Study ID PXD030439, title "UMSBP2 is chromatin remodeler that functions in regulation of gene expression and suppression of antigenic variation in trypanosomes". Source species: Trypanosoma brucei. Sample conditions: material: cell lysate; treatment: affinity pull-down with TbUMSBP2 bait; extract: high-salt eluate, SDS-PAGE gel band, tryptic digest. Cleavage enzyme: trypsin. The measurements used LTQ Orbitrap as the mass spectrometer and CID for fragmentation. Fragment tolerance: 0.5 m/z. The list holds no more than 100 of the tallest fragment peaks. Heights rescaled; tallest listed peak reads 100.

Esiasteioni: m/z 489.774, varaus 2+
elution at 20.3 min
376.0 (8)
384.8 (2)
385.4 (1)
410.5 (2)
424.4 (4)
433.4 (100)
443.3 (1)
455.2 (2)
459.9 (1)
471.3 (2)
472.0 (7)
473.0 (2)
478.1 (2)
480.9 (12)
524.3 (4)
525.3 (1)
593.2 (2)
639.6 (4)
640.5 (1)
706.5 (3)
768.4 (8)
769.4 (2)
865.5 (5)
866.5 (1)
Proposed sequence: IPEDHVLR, 99%
Elemental formula: C43H71N13O13; Cleavages seen: 3 of 7; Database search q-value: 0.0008
Peak annotations: 433.4 is y7^2+, 480.9 is parent-H2O^2+, 768.4 is y6, 865.5 is y7, 524.3 is y4, 455.2 is b4, 769.4 is y6 isotope, 384.8 is y6^2+, 866.5 is y7 isotope, 525.3 is y4 isotope